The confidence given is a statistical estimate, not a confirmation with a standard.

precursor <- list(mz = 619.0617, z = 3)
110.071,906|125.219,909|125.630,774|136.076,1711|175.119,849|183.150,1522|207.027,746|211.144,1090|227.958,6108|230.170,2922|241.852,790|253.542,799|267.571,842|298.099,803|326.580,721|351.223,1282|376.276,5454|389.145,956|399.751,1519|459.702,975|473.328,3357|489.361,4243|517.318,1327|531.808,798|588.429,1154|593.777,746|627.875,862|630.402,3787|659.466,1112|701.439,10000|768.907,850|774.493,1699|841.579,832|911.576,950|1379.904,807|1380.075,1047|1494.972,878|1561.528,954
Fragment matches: 376.276 = y1, 489.361 = y2, 588.429 = y3, 659.466 = y4, 774.493 = y5, 517.318 = b3, 630.402 = b4, 701.439 = b5, 911.576 = b7, 183.150 = internal PI-CO, 211.144 = internal PI, 230.170 = intact tag
Suggested sequence: [TMT6plex]-SSLLAPIAVDAVLK[TMT6plex]
How sure: high
Formula: C80[13C]8H153N17[15N]2O23 | Share of listed intensity explained: 53% | Backbone bonds with an ion: 9 of 13 | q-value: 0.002 | Source protein: T-complex protein 1 subunit delta (CCT4, Q9VK69) | Species: Drosophila melanogaster | Termini: one end was not made by the enzyme

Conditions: Organism: Drosophila melanogaster. Experimental condition: material: embryos; time: 18-24 h after egg laying; extract: anti-HA immunoprecipitation; mixed conditions: BRWD3-HA IP and Oregon-R control IP, 3 replicates each. Digestion was done with trypsin. Acquisition: HCD on Orbitrap Fusion.